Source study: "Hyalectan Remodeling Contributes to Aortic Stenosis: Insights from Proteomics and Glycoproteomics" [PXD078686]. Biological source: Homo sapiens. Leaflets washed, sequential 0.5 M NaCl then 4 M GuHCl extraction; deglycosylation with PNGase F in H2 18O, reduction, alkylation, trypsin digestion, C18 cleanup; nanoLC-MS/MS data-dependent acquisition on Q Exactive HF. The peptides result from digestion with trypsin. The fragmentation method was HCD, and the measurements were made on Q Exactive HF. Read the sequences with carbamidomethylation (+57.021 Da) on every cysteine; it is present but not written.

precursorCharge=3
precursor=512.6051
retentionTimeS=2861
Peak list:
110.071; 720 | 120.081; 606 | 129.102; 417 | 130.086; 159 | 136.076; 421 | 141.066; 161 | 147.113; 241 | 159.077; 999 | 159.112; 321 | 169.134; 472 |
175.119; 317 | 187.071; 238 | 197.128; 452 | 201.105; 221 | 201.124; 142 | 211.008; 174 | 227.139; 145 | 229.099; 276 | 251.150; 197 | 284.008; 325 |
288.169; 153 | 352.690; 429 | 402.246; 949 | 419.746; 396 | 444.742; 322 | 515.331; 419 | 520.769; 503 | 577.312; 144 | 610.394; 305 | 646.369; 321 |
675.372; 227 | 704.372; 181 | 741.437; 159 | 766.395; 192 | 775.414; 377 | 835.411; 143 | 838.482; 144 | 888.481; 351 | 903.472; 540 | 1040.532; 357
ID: DAPVIHQEMIGGLR (0.99)
Molecular formula: C66H110N20O20S; Error: +0.6 ppm; Explained intensity: 54%; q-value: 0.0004; Protein: Complement C3 (C3, P01024); Residues: 1121-1134; Neutral mass: 1534.793 Da; Specificity: one end was not made by the enzyme
Annotated peaks: {"110.071": "imm H", "159.077": "a2", "169.134": "internal-PV-CO", "175.119": "y1", "187.071": "b2", "197.128": "internal-PV", "251.150": "internal-IH", "402.246": "y4", "515.331": "y5", "520.769": "y9²⁺", "577.312": "y10²⁺", "646.369": "y6", "675.372": "y12²⁺", "704.372": "internal-PVIHQE", "775.414": "y7", "903.472": "y8", "1040.532": "y9"}